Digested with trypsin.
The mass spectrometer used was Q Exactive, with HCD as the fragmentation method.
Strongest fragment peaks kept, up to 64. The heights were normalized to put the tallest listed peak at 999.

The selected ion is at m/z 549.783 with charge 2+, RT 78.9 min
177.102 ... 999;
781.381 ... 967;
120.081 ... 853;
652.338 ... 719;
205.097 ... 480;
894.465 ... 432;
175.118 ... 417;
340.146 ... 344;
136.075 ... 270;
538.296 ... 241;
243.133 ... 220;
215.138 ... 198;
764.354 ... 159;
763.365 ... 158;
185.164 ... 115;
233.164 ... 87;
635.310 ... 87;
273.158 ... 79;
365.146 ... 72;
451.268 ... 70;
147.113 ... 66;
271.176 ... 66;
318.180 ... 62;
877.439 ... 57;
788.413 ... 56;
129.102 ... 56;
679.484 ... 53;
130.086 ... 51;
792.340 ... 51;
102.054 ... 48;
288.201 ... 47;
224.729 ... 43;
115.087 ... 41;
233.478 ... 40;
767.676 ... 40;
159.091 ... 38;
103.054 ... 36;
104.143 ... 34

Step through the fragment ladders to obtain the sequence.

Since the precursor at m/z 549.783 has charge 2+, its neutral mass is 1097.551 Da.

y-ion ladder, read starting at the C-terminus, from H2O plus a proton (19.018):
y1 175.118: +156.100 = R
y2 288.201: +113.083 = L/I
y3 451.268: +163.067 = Y
y4 538.296: +87.028 = S
y5 652.338: +114.042 = N
y6 781.381: +129.043 = E
y7 894.465: +113.084 = L/I
From the final y ion to the full peptide (MH+): 204.09 = a gap consistent with F + G

b series read N-terminus first; origin at a proton (1.007):
b2 205.097: +204.090 = a gap consistent with F + G
b3 318.180: +113.083 = L/I

From these steps alone: <204.090>LENSYLR. L = Leu or Ile.

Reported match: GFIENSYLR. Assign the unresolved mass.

- GF: calculated 204.090, observed 204.090
Its calculated mass is 1097.551 Da, and the precursor gives 1097.551.

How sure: confident, 99%
Fragment ions: 175.118 (y1), 288.201 (y2), 451.268 (y3), 538.296 (y4), 652.338 (y5), 781.381 (y6), 894.465 (y7), 205.097 (b2), 318.180 (b3), 271.176 (y2-NH3), 635.310 (y5-NH3), 763.365 (y6-H2O), 764.354 (y6-NH3), 877.439 (y7-NH3), 177.102 (a2), 215.138 (internal IE-CO), 243.133 (internal IE), 365.146 (internal NSY), 102.054 (imm E), 120.081 (imm F), 136.075 (imm Y)